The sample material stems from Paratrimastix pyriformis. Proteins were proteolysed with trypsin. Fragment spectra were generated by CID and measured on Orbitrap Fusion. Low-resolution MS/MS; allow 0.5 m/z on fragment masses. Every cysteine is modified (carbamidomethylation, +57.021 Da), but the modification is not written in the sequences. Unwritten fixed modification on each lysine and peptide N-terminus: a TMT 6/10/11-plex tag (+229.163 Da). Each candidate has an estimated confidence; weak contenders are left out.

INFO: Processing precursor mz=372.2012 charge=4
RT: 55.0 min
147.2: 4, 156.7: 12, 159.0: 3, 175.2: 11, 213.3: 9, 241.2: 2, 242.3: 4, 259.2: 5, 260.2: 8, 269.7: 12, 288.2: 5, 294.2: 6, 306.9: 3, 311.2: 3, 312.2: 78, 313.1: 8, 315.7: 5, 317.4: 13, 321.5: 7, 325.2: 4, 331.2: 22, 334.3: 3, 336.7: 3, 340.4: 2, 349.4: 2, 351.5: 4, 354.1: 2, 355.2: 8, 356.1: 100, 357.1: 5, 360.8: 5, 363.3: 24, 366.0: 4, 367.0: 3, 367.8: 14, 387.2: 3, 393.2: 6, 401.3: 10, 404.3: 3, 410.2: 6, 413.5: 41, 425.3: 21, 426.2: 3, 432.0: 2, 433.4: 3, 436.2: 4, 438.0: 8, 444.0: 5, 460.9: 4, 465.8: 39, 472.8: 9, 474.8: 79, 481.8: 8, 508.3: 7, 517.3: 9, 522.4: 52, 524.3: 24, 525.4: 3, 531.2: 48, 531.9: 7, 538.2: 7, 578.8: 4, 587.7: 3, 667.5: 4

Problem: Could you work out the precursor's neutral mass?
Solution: First m/z − 1.00728, then × 4: 1484.776 Da.

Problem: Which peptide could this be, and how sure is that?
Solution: YMHSAELLHR
Confidence: 99%

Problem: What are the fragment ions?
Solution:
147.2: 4 [?], 156.7: 12 [y2^2+], 159.0: 3 [?], 175.2: 11 [y1], 213.3: 9 [y3^2+], 241.2: 2 [?], 242.3: 4 [?], 259.2: 5 [?], 260.2: 8 [?], 269.7: 12 [y4^2+], 288.2: 5 [?], 294.2: 6 [?], 306.9: 3 [?], 311.2: 3 [?], 312.2: 78 [y2], 313.1: 8 [?], 315.7: 5 [?], 317.4: 13 [?], 321.5: 7 [?], 325.2: 4 [?], 331.2: 22 [b3^2+], 334.3: 3 [?], 336.7: 3 [?], 340.4: 2 [?], 349.4: 2 [?], 351.5: 4 [?], 354.1: 2 [?], 355.2: 8 [?], 356.1: 100 [?], 357.1: 5 [?], 360.8: 5 [?], 363.3: 24 [?], 366.0: 4 [?], 367.0: 3 [?], 367.8: 14 [precursor-H2O^4+], 387.2: 3 [?], 393.2: 6 [b1], 401.3: 10 [b5-H2O^2+], 404.3: 3 [?], 410.2: 6 [?], 413.5: 41 [y7^2+], 425.3: 21 [y3], 426.2: 3 [y3 isotope], 432.0: 2 [?], 433.4: 3 [?], 436.2: 4 [?], 438.0: 8 [?], 444.0: 5 [?], 460.9: 4 [?], 465.8: 39 [b6-H2O^2+], 472.8: 9 [y8-H2O^2+], 474.8: 79 [b6^2+], 481.8: 8 [?], 508.3: 7 [?], 517.3: 9 [?], 522.4: 52 [b7-H2O^2+], 524.3: 24 [b2], 525.4: 3 [b2 isotope], 531.2: 48 [b7^2+], 531.9: 7 [?], 538.2: 7 [?], 578.8: 4 [?], 587.7: 3 [?], 667.5: 4 [y5]